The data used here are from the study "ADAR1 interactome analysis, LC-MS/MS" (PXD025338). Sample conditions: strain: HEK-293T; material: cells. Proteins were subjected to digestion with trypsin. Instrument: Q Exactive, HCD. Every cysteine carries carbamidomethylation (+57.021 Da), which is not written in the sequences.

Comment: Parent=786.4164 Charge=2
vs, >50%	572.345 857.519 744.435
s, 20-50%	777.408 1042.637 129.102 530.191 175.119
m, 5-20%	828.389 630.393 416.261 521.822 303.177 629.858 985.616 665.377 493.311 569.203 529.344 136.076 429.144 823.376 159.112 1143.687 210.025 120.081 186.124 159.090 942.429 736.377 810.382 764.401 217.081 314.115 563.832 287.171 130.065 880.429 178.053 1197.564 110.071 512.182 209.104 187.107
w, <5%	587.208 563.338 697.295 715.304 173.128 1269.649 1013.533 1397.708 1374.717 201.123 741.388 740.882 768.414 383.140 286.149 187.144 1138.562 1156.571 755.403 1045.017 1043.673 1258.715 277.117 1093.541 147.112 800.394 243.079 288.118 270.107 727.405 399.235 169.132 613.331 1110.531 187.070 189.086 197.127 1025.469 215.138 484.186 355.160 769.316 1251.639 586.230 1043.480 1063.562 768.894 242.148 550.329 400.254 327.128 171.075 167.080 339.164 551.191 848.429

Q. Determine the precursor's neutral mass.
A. 1570.818 Da, from (m/z − 1.00728) × 2.

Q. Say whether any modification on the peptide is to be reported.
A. Affirmative: cyclisation to pyroglutamate on the N-terminus.

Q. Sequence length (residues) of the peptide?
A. 14 residues long.

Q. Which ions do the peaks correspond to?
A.
- 175.119: y1
- 303.177: y2
- 416.261: y3
- 529.344: y4
- 630.393: y5
- 744.435: y6
- 857.519: y7
- 985.616: y8
- 493.311: y8++
- 1042.637: y9
- 521.822: y9++
- 1143.687: y10
- 572.345: y10++
- 1258.715: y11
- 629.858: y11++
- 665.377: y12++
- 243.079: b2
- 314.115: b3
- 429.144: b4
- 530.191: b5
- 587.208: b6
- 715.304: b7
- 828.389: b8
- 942.429: b9
- 1043.480: b10
- 1156.571: b11
- 1269.649: b12
- 1397.708: b13
- 286.149: y2-NH3
- 399.235: y3-NH3
- 727.405: y6-NH3
- 563.338: y10-H2O++
- 563.832: y10-NH3++
- 512.182: b5-H2O
- 569.203: b6-H2O
- 697.295: b7-H2O
- 810.382: b8-H2O
- 1025.469: b10-H2O
- 1138.562: b11-H2O
- 1251.639: b12-H2O
- 800.394: a8
- 777.408: parent-H2O++
- 186.124: int. GK
- 187.070: int. AD
- 187.144: int. TL-CO
- 189.086: int. DT-CO
- 197.127: int. TL-H2O
- 215.138: int. TL
- 217.081: int. DT
- 242.148: int. LQ
- 270.107: int. ADT-H2O
- 287.171: int. TGK
- 288.118: int. ADT
- 400.254: int. TGKL

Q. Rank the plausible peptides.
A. [Gln->pyro-Glu]-QMADTGKLNTLLQR (prob. 0.99)

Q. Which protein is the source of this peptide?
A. Heterogeneous nuclear ribonucleoprotein U (HNRNPU, Q00839), residues 545 to 558.

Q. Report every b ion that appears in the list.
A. b2, b3, b4, b5, b6, b7, b8, b9, b10, b11, b12 and b13.

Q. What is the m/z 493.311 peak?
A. The ion at m/z 493.311 is y8++, corresponding to the last 8 residues (KLNTLLQR), charge 2+.